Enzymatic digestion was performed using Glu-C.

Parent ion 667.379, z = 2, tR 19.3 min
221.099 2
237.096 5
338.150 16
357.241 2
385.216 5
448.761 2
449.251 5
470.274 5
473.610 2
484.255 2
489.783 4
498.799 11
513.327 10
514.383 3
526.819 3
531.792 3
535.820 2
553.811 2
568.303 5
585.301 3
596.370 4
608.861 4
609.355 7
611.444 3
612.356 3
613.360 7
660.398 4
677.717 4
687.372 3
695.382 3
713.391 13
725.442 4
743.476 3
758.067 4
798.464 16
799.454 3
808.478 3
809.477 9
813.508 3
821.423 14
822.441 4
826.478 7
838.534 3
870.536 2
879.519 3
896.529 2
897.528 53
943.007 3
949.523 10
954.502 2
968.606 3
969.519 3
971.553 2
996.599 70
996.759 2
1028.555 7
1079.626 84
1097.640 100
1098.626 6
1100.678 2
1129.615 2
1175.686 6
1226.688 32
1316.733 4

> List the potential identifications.
TGIIKPGMVVTFA
ID confidence: 99%

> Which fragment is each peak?
b10++ 498.80
b8 798.46
y8 821.42
b9-H2O 879.52
b9 897.53
y9 949.52
a10 968.61
b10 996.60
b11-H2O 1079.63
b11 1097.64
y11 1175.69
b12-H2O 1226.69